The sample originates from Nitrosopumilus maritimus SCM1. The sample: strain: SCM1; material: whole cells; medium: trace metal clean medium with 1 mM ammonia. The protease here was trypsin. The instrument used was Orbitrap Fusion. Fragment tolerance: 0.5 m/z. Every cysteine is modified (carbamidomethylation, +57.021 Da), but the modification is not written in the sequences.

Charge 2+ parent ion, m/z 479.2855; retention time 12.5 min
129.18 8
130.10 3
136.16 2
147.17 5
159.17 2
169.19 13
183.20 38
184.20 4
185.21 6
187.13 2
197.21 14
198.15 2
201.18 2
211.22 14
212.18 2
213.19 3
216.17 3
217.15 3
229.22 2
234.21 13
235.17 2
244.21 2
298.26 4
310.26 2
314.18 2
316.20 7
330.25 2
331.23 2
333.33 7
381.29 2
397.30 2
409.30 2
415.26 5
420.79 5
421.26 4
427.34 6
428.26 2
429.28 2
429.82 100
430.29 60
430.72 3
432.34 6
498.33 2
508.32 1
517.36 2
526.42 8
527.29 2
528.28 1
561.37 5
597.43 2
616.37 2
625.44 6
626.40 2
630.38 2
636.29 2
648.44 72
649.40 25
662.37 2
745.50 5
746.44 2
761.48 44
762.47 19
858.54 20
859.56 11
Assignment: VPISEVVSK - 99%
Modified residues: none; Elemental formula: C43H76N10O14; Calculated mass: 956.5542 Da; Mass error: +2.3 ppm; Backbone bonds with an ion: 8 of 8; Taxon: Nitrosopumilus maritimus; Residues whose order the peaks leave open: none
Peak assignments: y1-H2O = 129.18, y1 = 147.17, a2 = 169.19, b2 = 197.21, y2-H2O = 216.17, y2-NH3 = 217.15, y2 = 234.21, b3 = 310.26, y3 = 333.33, b4 = 397.30, y4-NH3 = 415.26, y8++ = 429.82, y4 = 432.34, a5 = 498.33, b5 = 526.42, b5 13C = 527.29, y5 = 561.37, a6 = 597.43, b6 = 625.44, b6 13C = 626.40, y6 = 648.44, y6 13C = 649.40, y7 = 761.48, y7 13C = 762.47, y8 = 858.54, y8 13C = 859.56